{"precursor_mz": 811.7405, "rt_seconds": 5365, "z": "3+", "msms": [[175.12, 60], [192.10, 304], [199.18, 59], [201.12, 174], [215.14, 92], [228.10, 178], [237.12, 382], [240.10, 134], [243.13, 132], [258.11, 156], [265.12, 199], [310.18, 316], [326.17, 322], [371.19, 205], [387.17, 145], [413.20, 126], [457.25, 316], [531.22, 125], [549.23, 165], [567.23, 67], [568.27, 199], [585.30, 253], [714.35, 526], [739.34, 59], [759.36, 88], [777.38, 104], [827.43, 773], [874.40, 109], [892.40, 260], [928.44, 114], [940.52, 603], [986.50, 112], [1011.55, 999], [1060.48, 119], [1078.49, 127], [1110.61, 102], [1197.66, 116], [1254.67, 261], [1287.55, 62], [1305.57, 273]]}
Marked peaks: 310.18 is y2 +YK; 457.25 is y3 +F; 585.30 is y4 +Q; 714.35 is y5 +E; 827.43 is y6 +L; 940.52 is y7 +I; 1011.55 is y8 +A; 1110.61 is y9 +V; 1197.66 is y10 +S; 1254.67 is y11 +G; 265.12 is b2 +YT; 777.38 is b8; 892.40 is b9 +D; 1078.49 is b10 +W; 568.27 is y4-NH3; 549.23 is b6-H2O; 874.40 is b9-H2O; 1060.48 is b10-H2O; 1305.57 is b13-H2O; 237.12 is a2; 215.14 is internal-LE-CO; 240.10 is internal-EQ-H2O; 243.13 is internal-LE; 258.11 is internal-EQ; 326.17 is internal-PLD; 371.19 is internal-LEQ; 413.20 is internal-SPLD
Rank 1: YTGGTSPLDWTGSVAILEQFYK
Conf.: 99%
Competing matches: none found
PTMs: none
Chemical formula: C113H165N25O35
Monoisotopic mass: 2432.1900 Da
Mass error: +4.0 ppm
Order not fixed by the main ion series: Y1-T2, G3-L8, Y21-K22

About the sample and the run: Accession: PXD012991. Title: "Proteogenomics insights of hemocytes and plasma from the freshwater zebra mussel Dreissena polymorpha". Organism(s): Dreissena polymorpha. Digested with trypsin. What were the spectra measured on? Q Exactive.